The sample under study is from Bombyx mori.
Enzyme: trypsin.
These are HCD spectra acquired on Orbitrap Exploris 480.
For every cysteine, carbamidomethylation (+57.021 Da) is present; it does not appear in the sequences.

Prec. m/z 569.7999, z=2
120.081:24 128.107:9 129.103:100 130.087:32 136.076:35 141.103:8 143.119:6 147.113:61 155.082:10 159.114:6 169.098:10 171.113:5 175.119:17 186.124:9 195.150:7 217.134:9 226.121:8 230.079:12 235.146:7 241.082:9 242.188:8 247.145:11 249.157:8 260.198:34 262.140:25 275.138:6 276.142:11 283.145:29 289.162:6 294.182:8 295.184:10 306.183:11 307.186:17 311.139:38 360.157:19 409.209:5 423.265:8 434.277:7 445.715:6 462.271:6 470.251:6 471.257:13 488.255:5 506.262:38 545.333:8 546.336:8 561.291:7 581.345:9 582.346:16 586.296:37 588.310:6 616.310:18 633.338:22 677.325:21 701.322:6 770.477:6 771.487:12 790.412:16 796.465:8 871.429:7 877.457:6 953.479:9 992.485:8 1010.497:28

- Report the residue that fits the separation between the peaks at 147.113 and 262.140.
  Gap: 115.027 | Match: aspartate (D) | Residue mass: 115.027

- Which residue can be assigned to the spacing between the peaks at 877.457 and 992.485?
  The distance between the peaks is 115.028, which fits the residue mass of aspartate (D), 115.027.

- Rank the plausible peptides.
  KGYLGNPFDK
ID confidence: 0.99
Close rivals: none close

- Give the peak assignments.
  147.11  y1 +K
262.14  y2 +D
409.21  y3 +F
506.26  y4 +P
677.33  y6 +GN
790.41  y7 +L
953.48  y8 +Y
1010.50  y9 +G
186.12  b2 +KG
462.27  b4 +YL
633.34  b6 +GN
877.46  b8 +PF
992.49  b9 +D
129.10  y1-H2O
130.09  y1-NH3
488.26  y4-H2O
169.10  b2-NH3
616.31  b6-NH3
434.28  a4
561.29  prec-NH3²⁺
360.16  PFD internal
120.08  immonium F
136.08  immonium Y

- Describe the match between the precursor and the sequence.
  From the calculated m/z, 569.7982, an error of +3.0 ppm follows.

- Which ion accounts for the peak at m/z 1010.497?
  m/z 1010.497 is due to y9, that is, the last 9 residues (GYLGNPFDK), charge 1+.

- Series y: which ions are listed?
  y1, y2, y3, y4, y6, y7, y8 and y9.